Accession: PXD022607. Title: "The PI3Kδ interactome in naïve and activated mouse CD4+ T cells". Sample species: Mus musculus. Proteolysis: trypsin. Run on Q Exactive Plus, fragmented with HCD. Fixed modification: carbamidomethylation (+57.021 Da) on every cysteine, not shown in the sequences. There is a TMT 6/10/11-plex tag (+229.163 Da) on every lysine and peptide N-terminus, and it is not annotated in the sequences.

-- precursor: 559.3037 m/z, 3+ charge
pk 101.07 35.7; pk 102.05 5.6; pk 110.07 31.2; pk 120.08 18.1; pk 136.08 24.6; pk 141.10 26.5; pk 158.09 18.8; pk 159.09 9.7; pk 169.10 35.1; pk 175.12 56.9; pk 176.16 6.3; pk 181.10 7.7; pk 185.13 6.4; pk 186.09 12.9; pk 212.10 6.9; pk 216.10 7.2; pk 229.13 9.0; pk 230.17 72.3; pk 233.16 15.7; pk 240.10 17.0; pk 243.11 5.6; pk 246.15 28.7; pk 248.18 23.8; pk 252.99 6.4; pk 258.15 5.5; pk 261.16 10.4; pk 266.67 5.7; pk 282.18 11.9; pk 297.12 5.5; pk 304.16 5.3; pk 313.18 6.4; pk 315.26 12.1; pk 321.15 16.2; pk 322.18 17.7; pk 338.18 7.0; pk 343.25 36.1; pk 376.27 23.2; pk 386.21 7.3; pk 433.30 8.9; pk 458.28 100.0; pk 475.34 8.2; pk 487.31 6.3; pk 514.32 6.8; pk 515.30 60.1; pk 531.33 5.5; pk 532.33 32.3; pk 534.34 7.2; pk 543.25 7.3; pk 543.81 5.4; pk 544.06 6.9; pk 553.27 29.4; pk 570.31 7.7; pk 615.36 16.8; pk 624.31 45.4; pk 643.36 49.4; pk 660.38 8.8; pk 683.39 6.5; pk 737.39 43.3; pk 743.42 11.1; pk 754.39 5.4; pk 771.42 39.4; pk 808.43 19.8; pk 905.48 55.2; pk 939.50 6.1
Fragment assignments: 175.12 y1, 338.18 y2, 553.27 y4, 624.31 y5, 737.39 y6, 808.43 y7, 905.48 y8, 343.25 b1, 458.28 b2, 515.30 b3, 643.36 b4, 771.42 b5, 939.50 b7, 158.09 y1-NH3, 321.15 y2-NH3, 754.39 b5-NH3, 315.26 a1, 487.31 a3, 615.36 a4, 743.42 a5, 141.10 internal-PA-CO, 169.10 internal-PA, 185.13 internal-AL, 186.09 internal-GQ, 216.10 internal-SQ, 282.18 internal-PAL, 101.07 imm. Q, 136.08 imm. Y, 230.17 tag ion
Best candidate: LN[+0.9840]GQQPALASQYR (confidence 0.99)
PTMs: deamidation on N2
Chemical formula: C70[13C]4H119N20[15N]O23
Precursor mass error: +0.0 ppm
Backbone bonds with an ion: 11 of 12
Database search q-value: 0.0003
Species: Mus musculus
Measured neutral mass: 1674.889 Da
Order not fixed by the main ion series: S10-Q11